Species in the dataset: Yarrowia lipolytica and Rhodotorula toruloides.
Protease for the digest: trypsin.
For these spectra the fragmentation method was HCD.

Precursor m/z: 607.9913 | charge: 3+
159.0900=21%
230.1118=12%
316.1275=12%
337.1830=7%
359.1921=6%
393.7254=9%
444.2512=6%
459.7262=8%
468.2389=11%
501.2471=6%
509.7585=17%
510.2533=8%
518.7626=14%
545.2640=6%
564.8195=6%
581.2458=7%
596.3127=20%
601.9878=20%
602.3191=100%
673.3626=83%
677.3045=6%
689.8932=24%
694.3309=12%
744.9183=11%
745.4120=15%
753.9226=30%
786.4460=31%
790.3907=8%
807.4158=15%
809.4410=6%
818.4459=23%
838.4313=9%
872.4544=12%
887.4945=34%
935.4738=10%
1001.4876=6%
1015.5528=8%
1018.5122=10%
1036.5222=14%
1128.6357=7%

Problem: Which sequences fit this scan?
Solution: WEQHILQTLASRPDK, probability 99%

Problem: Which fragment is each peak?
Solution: y3 +PDK = 359.19, y5 +SR = 602.32, y6 +A = 673.36, y6²⁺ = 337.18, y7 +L = 786.45, y7²⁺ = 393.73, y8 +T = 887.49, y8²⁺ = 444.25, y9 +Q = 1015.55, y10 +L = 1128.64, y10²⁺ = 564.82, y12²⁺ +HI = 689.89, y13²⁺ +Q = 753.92, y14²⁺ +E = 818.45, b2 +WE = 316.13, b4 +QH = 581.25, b5 +I = 694.33, b6 +L = 807.42, b7 +Q = 935.47, b7²⁺ = 468.24, b8 +T = 1036.52, b8²⁺ = 518.76, b14²⁺ = 838.43, y13-H2O²⁺ = 744.92, y13-NH3²⁺ = 745.41, y14-H2O²⁺ = 809.44, b5-NH3 = 677.30, b6-NH3 = 790.39, b7-NH3²⁺ = 459.73, b8-H2O = 1018.51, b8-H2O²⁺ = 509.76, b8-NH3²⁺ = 510.25, precursor-H2O³⁺ = 601.99, QT internal = 230.11, Imm-W = 159.09

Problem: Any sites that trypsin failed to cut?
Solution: No, none.